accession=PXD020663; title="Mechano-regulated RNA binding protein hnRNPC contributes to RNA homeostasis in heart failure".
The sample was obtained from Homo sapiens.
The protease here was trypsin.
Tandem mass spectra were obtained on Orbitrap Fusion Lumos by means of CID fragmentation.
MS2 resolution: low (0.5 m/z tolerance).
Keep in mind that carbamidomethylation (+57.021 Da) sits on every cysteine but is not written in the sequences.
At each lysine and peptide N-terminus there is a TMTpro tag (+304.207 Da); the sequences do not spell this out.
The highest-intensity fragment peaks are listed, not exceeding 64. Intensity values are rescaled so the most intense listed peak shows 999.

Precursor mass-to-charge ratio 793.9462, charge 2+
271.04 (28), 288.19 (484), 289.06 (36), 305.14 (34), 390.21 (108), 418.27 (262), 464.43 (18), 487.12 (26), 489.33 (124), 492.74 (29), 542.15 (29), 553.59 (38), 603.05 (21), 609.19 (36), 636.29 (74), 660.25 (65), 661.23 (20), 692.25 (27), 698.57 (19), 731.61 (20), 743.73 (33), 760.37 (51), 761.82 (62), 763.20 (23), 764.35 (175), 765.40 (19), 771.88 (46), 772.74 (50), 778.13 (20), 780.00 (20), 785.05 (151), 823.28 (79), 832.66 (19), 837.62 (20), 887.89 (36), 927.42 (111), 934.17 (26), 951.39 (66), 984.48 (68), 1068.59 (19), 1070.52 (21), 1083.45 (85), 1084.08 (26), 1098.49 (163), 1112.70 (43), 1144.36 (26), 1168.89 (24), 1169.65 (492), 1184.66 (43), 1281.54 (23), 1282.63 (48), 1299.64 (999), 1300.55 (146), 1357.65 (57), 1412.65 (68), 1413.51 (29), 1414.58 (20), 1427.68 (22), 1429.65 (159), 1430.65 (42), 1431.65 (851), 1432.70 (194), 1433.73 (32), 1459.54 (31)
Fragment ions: 288.19 = y2+ +LR, 660.25 = y6+, 823.28 = y7+ +Y, 951.39 = y8+ +Q, 1098.49 = y9+ +F, 1169.65 = y10+ +A, 418.27 = b1+ +I, 489.33 = b2+ +A, 636.29 = b3+ +F, 764.35 = b4+ +Q, 927.42 = b5+ +Y, 984.48 = b6+ +G, 1083.45 = b7+ +V, 1184.66 = b8+ +T, 1299.64 = b9+ +D, 1412.65 = b10+ +L, 271.04 = y2-NH3+, 487.12 = y4-NH3+, 1281.54 = b9-H2O+, 1282.63 = b9-NH3+, 390.21 = a1+, 785.05 = prec-H2O++, 661.23 = y6+ M+1, 765.40 = b4+ M+1, 1300.55 = b9+ M+1, 1413.51 = b10+ M+1
Putative peptide: IAFQYGVTDLR [99%]
Modified residues: only the fixed ones
Elemental formula: C67[13C]7H116N16[15N]2O20
Precursor error: -0.7 ppm
Share of listed intensity explained: 63%
Backbone bonds with an ion: 10 of 10
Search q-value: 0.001
Protein match: Myosin-binding protein C, cardiac-type (MYBPC3, Q14896)
Location: 336-346
Protein's organism: Homo sapiens
Neutral mass: 1585.878 Da